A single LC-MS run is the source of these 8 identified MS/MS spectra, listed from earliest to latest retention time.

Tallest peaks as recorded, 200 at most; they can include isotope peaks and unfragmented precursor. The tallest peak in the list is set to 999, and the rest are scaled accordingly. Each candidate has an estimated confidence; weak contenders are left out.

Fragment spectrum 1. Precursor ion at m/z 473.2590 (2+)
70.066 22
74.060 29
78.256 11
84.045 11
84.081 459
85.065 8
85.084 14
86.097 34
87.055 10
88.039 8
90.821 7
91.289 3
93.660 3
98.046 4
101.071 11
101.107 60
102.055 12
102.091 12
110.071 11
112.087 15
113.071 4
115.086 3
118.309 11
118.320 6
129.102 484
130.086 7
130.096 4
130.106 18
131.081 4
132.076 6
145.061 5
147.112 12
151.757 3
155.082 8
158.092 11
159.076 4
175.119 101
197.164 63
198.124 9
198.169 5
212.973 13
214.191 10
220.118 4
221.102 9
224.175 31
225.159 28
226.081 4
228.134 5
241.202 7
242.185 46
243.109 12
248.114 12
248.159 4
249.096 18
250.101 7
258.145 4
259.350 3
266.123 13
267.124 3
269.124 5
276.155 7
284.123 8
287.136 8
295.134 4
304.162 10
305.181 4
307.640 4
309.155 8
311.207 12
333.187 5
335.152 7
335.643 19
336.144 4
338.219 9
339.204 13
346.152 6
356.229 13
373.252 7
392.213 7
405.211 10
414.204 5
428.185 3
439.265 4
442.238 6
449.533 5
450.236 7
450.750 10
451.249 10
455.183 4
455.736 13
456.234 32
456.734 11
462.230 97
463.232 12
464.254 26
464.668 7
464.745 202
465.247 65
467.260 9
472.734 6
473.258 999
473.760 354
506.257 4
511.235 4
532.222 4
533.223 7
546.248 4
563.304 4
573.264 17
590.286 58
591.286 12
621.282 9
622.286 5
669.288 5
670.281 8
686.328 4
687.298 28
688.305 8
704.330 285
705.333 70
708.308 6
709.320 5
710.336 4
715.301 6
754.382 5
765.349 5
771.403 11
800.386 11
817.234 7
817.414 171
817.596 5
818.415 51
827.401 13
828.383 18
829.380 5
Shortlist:
  KLNQGTER | very strong
Organism: Bos taurus
Peak assignments: {"473.26": "precursor(2+)", "84.08": "Imm-K-NH3", "473.76": "precursor(2+) 13C", "704.33": "y6", "464.75": "precursor-NH3(2+)", "817.41": "y7", "175.12": "y1", "462.23": "y4", "705.33": "y6 13C", "465.25": "precursor-NH3(2+) 13C", "101.11": "a1", "590.29": "y5", "818.42": "y7 13C", "242.19": "b2", "86.10": "Imm-L/I", "224.18": "b2-H2O", "74.06": "Imm-T", "225.16": "b2-NH3", "687.30": "y6-NH3", "464.25": "precursor-H2O(2+)", "573.26": "y5-NH3", "112.09": "Imm-R-NH3", "85.08": "Imm-K-NH3 13C", "356.23": "b3", "339.20": "b3-NH3", "463.23": "y4 13C", "102.06": "Imm-E", "243.11": "int(NQ)", "591.29": "y5 13C", "101.07": "Imm-Q", "84.05": "Imm-E-H2O", "800.39": "y7-NH3", "771.40": "b7", "158.09": "y1-NH3", "405.21": "y3", "87.06": "Imm-N", "214.19": "a2", "304.16": "y2", "467.26": "b4-NH3", "338.22": "b3-H2O", "287.14": "y2-NH3", "688.31": "y6-NH3 13C", "228.13": "int(LN)", "686.33": "y6-H2O", "131.08": "int(GT-CO)", "159.08": "int(GT)"}

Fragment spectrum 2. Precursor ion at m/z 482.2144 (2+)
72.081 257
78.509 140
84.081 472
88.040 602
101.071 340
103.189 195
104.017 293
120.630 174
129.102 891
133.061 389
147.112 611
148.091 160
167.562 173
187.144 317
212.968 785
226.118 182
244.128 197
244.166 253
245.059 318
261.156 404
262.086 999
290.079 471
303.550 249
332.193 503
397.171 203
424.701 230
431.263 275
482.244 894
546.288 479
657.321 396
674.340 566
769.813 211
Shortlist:
  DC[+71.0371]QDVANK | very strong
Organism: Bos taurus
Peak assignments: {"262.09": "a2", "129.10": "y1-H2O", "147.11": "y1", "88.04": "a1", "674.34": "y6", "332.19": "y3", "546.29": "y5", "84.08": "Imm-K-NH3", "290.08": "b2", "261.16": "y2", "657.32": "y6-NH3", "101.07": "Imm-Q", "431.26": "y4", "72.08": "Imm-V", "424.70": "y7(2+)", "244.13": "y2-NH3"}

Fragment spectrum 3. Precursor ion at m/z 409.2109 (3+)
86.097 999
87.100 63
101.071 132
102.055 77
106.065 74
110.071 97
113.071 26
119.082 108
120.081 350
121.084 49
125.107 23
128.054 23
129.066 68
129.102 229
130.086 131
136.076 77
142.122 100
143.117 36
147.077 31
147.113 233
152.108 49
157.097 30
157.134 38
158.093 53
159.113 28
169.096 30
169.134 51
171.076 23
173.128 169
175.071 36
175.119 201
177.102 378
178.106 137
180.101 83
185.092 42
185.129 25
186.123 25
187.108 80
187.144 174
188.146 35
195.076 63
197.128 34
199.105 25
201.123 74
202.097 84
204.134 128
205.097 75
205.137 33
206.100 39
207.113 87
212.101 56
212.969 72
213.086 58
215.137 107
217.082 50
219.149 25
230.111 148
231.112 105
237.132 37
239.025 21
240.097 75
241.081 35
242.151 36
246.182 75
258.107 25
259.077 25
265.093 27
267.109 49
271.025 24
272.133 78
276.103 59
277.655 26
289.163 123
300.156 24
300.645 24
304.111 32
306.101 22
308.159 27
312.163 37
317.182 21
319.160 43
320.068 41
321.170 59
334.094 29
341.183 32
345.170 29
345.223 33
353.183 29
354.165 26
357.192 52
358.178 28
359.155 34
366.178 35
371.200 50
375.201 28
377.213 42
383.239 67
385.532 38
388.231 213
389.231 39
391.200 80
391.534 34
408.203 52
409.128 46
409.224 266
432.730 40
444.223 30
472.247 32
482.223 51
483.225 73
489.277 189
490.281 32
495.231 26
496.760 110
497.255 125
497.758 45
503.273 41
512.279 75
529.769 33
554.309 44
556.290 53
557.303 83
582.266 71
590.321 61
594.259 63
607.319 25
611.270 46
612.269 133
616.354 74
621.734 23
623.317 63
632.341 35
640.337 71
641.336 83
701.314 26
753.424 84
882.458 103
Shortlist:
  QFVSSSTTVNR | very strong
Organism: Bos taurus
Peak assignments: {"120.08": "Imm-F", "388.23": "y3", "175.12": "y1", "489.28": "y4", "101.07": "a1", "289.16": "y2", "272.13": "y2-NH3", "590.32": "y5", "158.09": "y1-NH3", "357.19": "b3-H2O", "371.20": "y3-NH3", "121.08": "Imm-F 13C", "389.23": "y3 13C", "490.28": "y4 13C", "472.25": "y4-NH3", "444.22": "b4-H2O", "375.20": "b3", "358.18": "b3-NH3"}
Probably co-isolated: LTQELQEHVK (3+), giving y1 147.11, b2 215.14, y2 246.18, y3 383.24, y4 512.28, y5 640.34, y6 753.42

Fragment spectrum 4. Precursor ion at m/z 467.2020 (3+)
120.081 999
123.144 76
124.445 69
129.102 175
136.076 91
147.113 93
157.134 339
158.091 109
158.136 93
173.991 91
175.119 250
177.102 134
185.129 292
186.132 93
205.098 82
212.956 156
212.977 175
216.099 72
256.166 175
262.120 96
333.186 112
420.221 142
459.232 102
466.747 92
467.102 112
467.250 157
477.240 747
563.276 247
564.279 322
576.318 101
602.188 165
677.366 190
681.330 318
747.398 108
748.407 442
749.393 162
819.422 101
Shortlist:
  ENNM[+15.9949]DVGFGSGTR | strong
Organism: Bos taurus
Peak assignments: {"120.08": "Imm-F", "477.24": "y5", "681.33": "y7", "175.12": "y1", "602.19": "b5-H2O", "420.22": "y4", "177.10": "int(GF-CO)", "333.19": "y3", "158.09": "y1-NH3", "459.23": "y5-H2O", "262.12": "int(GFG)", "205.10": "int(GF)", "216.10": "a2"}

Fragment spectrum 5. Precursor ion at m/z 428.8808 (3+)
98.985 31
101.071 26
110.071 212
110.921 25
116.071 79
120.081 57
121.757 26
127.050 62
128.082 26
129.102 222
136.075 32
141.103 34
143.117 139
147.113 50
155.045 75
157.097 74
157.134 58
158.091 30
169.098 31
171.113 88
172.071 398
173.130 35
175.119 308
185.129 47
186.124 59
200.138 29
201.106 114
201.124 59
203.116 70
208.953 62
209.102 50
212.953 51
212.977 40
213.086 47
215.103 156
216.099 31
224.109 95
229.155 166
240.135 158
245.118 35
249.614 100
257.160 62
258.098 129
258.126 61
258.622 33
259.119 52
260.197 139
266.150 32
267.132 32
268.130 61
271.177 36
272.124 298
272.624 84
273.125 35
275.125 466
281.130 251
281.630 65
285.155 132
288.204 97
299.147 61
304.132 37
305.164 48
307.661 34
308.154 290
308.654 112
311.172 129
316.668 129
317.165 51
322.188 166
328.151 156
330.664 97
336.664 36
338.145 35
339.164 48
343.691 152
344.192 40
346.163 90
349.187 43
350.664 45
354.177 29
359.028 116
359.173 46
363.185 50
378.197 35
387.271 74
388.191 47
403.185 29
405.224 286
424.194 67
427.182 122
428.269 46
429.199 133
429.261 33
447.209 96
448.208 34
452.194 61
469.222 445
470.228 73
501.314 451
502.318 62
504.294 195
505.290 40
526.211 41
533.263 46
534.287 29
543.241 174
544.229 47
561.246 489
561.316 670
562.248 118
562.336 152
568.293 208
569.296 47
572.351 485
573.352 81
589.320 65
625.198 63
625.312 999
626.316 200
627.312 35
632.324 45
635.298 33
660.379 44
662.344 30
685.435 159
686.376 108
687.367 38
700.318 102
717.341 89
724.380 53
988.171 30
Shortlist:
  HHATNVGVM[+15.9949]FR | very strong
Peak assignments: {"625.31": "y5", "561.32": "y5-CH4SO", "275.13": "b2", "469.22": "y3", "175.12": "y1", "272.12": "b5-H2O(2+)", "405.22": "y3-CH4SO", "281.13": "b5(2+)", "129.10": "int(VG-CO)", "110.07": "Imm-H", "568.29": "y4", "626.32": "y5 13C", "504.29": "y4-CH4SO", "543.24": "b5-H2O", "322.19": "y2", "215.10": "b4-H2O(2+)", "328.15": "b3-H2O", "700.32": "b7-NH3", "330.66": "b6(2+)", "447.21": "b4", "224.11": "b4(2+)", "346.16": "b3", "717.34": "b7", "272.62": "b5-H2O(2+) 13C", "157.10": "int(VG)", "470.23": "y3 13C", "424.19": "int(HATN)", "281.63": "b5(2+) 13C", "452.19": "y3-NH3", "120.08": "Imm-F", "724.38": "y6", "209.10": "int(HA)", "305.16": "y2-NH3", "544.23": "b5-NH3", "569.30": "y4 13C", "359.17": "b7(2+)", "350.66": "b7-NH3(2+)", "660.38": "y6-CH4SO", "304.13": "int(GVM[+15.9949])", "273.13": "b5-H2O(2+) 13C2", "216.10": "int(TN)", "158.09": "y1-NH3", "354.18": "y6-NH3(2+)"}
Probably co-isolated: GNLANVIR (2+), giving b2 172.07, b3 285.16, y2 288.20, y3 387.27, y4 501.31, y5 572.35, y6 685.44

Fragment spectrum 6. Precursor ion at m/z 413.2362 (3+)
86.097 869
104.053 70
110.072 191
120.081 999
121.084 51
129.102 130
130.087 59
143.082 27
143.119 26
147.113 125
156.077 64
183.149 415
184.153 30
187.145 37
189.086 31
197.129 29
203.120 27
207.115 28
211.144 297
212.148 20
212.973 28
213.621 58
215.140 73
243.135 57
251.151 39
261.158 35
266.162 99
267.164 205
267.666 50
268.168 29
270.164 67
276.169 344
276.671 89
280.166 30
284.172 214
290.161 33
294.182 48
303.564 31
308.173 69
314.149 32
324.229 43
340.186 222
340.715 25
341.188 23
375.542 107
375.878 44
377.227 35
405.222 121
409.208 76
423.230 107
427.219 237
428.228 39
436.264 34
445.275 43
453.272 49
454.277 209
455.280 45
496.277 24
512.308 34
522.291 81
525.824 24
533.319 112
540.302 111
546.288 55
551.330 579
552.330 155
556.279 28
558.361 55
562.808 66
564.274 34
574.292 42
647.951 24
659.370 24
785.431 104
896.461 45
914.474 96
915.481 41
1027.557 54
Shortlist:
  LPLESFPGIHK | very strong
Organism: Bos taurus
Peak assignments: {"120.08": "Imm-F", "86.10": "Imm-L/I", "551.33": "y5", "183.15": "a2", "276.17": "y5(2+)", "211.14": "b2", "427.22": "int(PLES)", "340.19": "int(PLE)", "284.17": "y2", "454.28": "y4", "110.07": "Imm-H", "552.33": "y5 13C", "129.10": "y1-H2O", "147.11": "y1", "405.22": "int(PGIH)", "540.30": "b5", "375.54": "y10(3+)", "785.43": "y7", "266.16": "y2-H2O", "914.47": "y8", "276.67": "y5(2+) 13C", "522.29": "b5-H2O", "215.14": "int(LE-CO)", "308.17": "int(GIH)", "562.81": "y10(2+)", "130.09": "y1-NH3", "243.14": "int(LE)", "1027.56": "y9", "121.08": "Imm-F 13C", "453.27": "b4", "455.28": "y4 13C", "896.46": "y8-H2O", "375.88": "y10(3+) 13C", "324.23": "b3", "915.48": "y8 13C", "251.15": "int(IH)", "436.26": "y4-H2O", "512.31": "a5", "184.15": "a2 13C", "268.17": "int(PGI)", "341.19": "int(PLE) 13C", "212.15": "b2 13C"}

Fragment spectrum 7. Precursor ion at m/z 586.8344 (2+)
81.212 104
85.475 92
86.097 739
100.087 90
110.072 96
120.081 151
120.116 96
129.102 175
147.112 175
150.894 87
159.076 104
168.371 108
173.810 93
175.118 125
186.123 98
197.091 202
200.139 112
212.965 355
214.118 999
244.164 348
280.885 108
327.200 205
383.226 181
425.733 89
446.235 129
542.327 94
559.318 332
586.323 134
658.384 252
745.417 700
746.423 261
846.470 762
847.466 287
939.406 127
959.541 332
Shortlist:
  VNLTSVLEAAR | very strong
Organism: Bos taurus
Peak assignments: {"214.12": "b2", "846.47": "y8", "86.10": "Imm-L/I", "745.42": "y7", "559.32": "y5", "959.54": "y9", "847.47": "y8 13C", "746.42": "y7 13C", "658.38": "y6", "327.20": "b3", "197.09": "b2-NH3", "446.24": "y4", "175.12": "y1", "186.12": "a2"}

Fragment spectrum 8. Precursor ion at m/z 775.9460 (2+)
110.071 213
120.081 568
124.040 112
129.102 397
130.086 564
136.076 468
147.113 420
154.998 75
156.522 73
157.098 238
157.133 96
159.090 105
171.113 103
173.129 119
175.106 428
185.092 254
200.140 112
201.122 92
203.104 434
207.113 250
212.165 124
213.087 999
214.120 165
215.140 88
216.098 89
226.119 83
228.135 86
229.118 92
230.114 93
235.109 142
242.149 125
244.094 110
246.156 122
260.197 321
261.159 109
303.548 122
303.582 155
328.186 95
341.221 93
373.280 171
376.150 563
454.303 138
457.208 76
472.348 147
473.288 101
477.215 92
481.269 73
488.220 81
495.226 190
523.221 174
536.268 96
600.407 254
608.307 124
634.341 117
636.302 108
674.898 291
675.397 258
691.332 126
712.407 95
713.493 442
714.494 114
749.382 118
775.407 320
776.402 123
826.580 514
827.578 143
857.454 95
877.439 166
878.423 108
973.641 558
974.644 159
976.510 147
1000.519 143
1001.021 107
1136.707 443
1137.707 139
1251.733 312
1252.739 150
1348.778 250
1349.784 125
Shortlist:
  TTPDYFLLQVLLK | very strong
Organism: Bos taurus
Peak assignments: {"213.09": "int(PD)", "120.08": "Imm-F", "130.09": "y1-NH3", "376.15": "int(PDY)", "973.64": "y8", "826.58": "y7", "136.08": "Imm-Y", "1136.71": "y9", "713.49": "y6", "203.10": "b2", "175.11": "a2", "147.11": "y1", "129.10": "y1-H2O", "260.20": "y2", "1251.73": "y10", "674.90": "y11(2+)", "675.40": "y11(2+) 13C", "600.41": "y5", "185.09": "b2-H2O", "1348.78": "y11", "523.22": "int(PDYF)", "373.28": "y3", "974.64": "y8 13C", "1252.74": "y10 13C", "472.35": "y4", "827.58": "y7 13C", "1137.71": "y9 13C", "454.30": "int(LLQV)", "1349.78": "y11 13C", "242.15": "int(LQ)", "749.38": "int(PDYFLL)", "714.49": "y6 13C", "200.14": "int(QV-CO)", "261.16": "int(FL)", "636.30": "int(PDYFL)", "341.22": "int(LQV)", "228.14": "int(QV)"}

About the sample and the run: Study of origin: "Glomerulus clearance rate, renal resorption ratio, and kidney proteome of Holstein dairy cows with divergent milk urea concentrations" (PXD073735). Organism of origin: Bos taurus. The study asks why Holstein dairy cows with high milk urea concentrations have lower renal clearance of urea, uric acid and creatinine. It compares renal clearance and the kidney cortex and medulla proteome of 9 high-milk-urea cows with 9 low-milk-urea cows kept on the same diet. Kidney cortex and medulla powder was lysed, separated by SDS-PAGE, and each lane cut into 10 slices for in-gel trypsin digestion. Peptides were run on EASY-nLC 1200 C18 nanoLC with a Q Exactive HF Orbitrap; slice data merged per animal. Peptides were generated by digestion with trypsin. The instrument in this experiment was Q Exactive HF.